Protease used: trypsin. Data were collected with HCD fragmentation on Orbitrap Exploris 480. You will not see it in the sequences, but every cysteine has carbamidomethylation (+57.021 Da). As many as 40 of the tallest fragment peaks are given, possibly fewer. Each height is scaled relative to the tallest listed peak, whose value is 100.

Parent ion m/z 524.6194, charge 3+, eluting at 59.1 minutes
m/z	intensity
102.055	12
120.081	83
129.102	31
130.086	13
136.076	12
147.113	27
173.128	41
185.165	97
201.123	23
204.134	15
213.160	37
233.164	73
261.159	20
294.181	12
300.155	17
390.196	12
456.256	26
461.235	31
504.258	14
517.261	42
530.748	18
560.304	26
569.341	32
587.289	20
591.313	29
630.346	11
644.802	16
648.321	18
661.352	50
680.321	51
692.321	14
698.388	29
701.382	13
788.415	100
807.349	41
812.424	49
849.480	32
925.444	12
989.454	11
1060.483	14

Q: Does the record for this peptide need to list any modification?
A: Nope.

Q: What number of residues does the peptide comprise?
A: Peptide length = 15 residues.

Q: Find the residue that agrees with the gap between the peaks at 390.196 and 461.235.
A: Peak-to-peak difference 71.039; matches alanine (A), residue mass 71.037.

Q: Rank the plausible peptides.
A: RDALLENVTVAADGK
Estimated probability: 99%

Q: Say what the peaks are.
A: 102.06 -> imm. E | 129.10 -> y1-H2O | 130.09 -> y1-NH3 | 147.11 -> y1 | 204.13 -> y2 | 300.16 -> internal DAL | 390.20 -> y4 | 456.26 -> b4 | 461.24 -> y5 | 560.30 -> y6 | 569.34 -> b5 | 661.35 -> y7 | 698.39 -> b6 | 812.42 -> b7
Further peaks fit a co-eluting peptide: FLSALPEGSK (2+, m/z 524.79): 261.16 -> b2 | 517.26 -> y5 | 630.35 -> y6 | 701.38 -> y7 | 788.42 -> y8